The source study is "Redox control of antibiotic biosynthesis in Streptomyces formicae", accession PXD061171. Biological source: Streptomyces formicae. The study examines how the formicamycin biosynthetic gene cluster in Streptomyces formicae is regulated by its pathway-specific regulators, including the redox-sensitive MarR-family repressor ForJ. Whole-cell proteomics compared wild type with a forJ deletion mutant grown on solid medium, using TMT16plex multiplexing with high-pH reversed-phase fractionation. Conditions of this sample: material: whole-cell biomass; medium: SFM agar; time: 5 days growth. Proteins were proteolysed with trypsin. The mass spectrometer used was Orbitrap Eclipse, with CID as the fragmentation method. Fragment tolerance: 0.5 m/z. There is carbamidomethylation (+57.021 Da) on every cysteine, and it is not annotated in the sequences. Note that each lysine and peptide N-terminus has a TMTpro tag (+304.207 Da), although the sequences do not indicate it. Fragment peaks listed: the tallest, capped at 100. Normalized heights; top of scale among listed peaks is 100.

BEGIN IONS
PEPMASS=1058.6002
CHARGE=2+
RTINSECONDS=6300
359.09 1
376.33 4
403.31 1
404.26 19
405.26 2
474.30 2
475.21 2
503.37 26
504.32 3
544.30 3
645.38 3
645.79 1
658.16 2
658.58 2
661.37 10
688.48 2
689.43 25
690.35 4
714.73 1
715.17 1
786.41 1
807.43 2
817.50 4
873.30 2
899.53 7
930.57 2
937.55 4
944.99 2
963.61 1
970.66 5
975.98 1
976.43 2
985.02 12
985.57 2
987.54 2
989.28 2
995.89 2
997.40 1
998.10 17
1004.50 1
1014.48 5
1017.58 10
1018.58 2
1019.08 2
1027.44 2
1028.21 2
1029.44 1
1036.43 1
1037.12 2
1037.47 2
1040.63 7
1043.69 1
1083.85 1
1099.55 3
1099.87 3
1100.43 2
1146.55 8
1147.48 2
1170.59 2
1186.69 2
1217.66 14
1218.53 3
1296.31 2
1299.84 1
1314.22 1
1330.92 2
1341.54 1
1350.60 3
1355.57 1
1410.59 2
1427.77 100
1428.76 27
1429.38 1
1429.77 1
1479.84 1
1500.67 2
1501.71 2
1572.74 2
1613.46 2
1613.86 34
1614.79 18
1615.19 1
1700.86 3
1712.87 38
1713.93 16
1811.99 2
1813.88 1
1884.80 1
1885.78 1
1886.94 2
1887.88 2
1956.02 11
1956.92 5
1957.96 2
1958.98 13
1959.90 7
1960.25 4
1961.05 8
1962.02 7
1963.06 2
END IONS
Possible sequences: {"VVWPIAESLCLGALAGR": "99%"}
Mods: only the fixed ones
Bond coverage: 10 of 16
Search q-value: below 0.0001
Organism: Streptomyces formicae
Marked peaks:
376.33: a1
404.26: b1
405.26: b1 isotope
503.37: b2
504.32: b2 isotope
544.30: y6
661.37: a3
689.43: b3
690.35: b3 isotope
817.50: y8
899.53: b5
970.66: b6
1017.58: y10
1018.58: y10 isotope
1099.55: b7
1146.55: y11
1147.48: y11 isotope
1186.69: b8
1217.66: y12
1218.53: y12 isotope
1427.77: y14
1428.76: y14 isotope
1572.74: b11
1613.86: y15
1614.79: y15 isotope
1700.86: b13
1712.87: y16
1713.93: y16 isotope